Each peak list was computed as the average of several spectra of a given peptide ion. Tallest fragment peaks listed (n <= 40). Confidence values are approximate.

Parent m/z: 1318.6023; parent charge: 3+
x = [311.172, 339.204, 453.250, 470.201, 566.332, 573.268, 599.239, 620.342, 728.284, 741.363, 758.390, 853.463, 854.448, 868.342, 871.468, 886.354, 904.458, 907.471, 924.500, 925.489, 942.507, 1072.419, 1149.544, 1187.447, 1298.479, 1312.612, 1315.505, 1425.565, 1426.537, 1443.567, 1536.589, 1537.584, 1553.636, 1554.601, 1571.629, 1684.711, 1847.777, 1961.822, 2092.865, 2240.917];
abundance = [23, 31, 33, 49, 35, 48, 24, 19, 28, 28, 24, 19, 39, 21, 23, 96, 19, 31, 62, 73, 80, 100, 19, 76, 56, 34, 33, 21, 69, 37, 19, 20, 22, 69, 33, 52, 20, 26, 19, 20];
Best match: GTFPQLNLAPVNFDALFM(+15.99)NYLQQQDGEGTEEHQDA
Confidence: 90%
Modifications: oxidation on M18; Intensity explained: 88%; Cleavages seen: 15 of 34; Order not fixed by the main ion series: G1-N7, P10-M18, G26-E27, G28-T29, H32-A35
Peak assignments:
470.201	y4
599.239	y5 +E
728.284	y6 +E
886.354	y8 +GT
1072.419	y10 +GE
1187.447	y11 +D
1315.505	y12 +Q
1443.567	y13 +Q
1571.629	y14 +Q
1684.711	y15 +L
1847.777	y16 +Y
1961.822	y17 +N
758.390	b7
871.468	b8 +L
942.507	b9 +A
868.342	y8-H2O
1298.479	y12-NH3
1425.565	y13-H2O
1426.537	y13-NH3
1554.601	y14-NH3
741.363	b7-NH3
853.463	b8-H2O
854.448	b8-NH3
924.500	b9-H2O
925.489	b9-NH3
1312.612	prec-H2O+++
311.172	internal-PVN
339.204	internal-PQL
453.250	internal-PQLN
566.332	internal-PQLNL
573.268	internal-PVNFD

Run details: This sample is of Escherichia coli origin. Fragmentation by HCD.